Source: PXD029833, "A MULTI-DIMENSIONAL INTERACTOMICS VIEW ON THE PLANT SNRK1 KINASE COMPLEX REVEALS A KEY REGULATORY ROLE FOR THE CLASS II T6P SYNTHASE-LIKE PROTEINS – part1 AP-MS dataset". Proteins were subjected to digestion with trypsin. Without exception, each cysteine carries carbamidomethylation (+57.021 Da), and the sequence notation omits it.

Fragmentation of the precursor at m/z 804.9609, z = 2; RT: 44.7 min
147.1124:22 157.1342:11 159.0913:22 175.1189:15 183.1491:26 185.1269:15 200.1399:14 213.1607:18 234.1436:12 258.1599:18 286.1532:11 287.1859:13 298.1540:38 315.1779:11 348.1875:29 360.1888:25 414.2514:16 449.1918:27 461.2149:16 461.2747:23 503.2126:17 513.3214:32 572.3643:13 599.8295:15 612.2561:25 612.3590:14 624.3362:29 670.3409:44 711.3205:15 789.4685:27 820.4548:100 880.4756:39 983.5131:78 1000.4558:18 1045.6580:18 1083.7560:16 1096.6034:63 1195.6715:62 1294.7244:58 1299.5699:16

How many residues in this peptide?
Peptide length = 13 residues.

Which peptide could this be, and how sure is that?
* KWVVIYPVYINSK [99%]

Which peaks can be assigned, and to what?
[(147.11, "y1"), (159.09, "immonium W"), (213.16, "int. VI"), (234.14, "y2"), (258.16, "int. WV-CO"), (286.15, "int. WV"), (287.19, "a2"), (298.15, "b2-NH3"), (315.18, "b2"), (348.19, "y3"), (360.19, "int. YPV"), (414.25, "b3"), (461.27, "y4"), (513.32, "b4"), (624.34, "y5"), (789.47, "b6"), (820.45, "y7"), (983.51, "y8"), (1096.60, "y9"), (1195.67, "y10"), (1294.72, "y11")]

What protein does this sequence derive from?
Signal recognition particle 19 kDa protein (SRP19, Q943Z6), residues 10 to 22 (shared; other genes: 1).